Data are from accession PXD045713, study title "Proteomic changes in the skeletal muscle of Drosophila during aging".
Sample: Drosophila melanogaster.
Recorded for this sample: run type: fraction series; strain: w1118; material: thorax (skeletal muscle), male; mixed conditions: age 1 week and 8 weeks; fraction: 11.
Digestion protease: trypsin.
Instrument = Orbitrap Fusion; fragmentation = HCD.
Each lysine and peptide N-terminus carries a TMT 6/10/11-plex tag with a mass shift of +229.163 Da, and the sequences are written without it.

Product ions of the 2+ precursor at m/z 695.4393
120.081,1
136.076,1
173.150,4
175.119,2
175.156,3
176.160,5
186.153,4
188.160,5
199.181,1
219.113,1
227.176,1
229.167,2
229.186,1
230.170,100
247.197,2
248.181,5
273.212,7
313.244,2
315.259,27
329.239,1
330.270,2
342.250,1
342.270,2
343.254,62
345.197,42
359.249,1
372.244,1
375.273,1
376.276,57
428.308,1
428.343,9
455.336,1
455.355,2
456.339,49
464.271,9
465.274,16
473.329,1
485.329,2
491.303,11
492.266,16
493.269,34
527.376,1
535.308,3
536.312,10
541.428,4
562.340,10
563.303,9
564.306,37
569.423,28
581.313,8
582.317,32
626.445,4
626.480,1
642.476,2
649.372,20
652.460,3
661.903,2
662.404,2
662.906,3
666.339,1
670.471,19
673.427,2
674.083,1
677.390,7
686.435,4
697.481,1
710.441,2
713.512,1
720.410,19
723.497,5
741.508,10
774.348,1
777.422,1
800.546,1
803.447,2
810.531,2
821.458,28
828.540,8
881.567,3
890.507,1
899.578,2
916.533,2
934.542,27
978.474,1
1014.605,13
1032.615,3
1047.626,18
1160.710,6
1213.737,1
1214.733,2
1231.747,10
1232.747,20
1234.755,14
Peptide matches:
1) LILTASADK	almost certain, 99%
Bonds covered: 8 of 8; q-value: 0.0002; Neutral mass: 1388.864 Da
Interpreted peaks:
| m/z | ion |
|---|---|
| 199.181 | int(IL-CO) |
| 227.176 | int(IL) |
| 230.170 | tag ion |
| 315.259 | a1 |
| 343.254 | b1 |
| 359.249 | y1-NH3 |
| 376.276 | y1 |
| 428.343 | a2 |
| 456.339 | b2 |
| 491.303 | y2 |
| 541.428 | a3 |
| 562.340 | y3 |
| 569.423 | b3 |
| 642.476 | a4 |
| 649.372 | y4 |
| 652.460 | b4-H2O |
| 670.471 | b4 |
| 686.435 | precursor-H2O²⁺ |
| 713.512 | a5 |
| 720.410 | y5 |
| 723.497 | b5-H2O |
| 741.508 | b5 |
| 800.546 | a6 |
| 803.447 | y6-H2O |
| 810.531 | b6-H2O |
| 821.458 | y6 |
| 828.540 | b6 |
| 881.567 | b7-H2O |
| 899.578 | b7 |
| 916.533 | y7-H2O |
| 934.542 | y7 |
| 1014.605 | b8 |
| 1047.626 | y8 |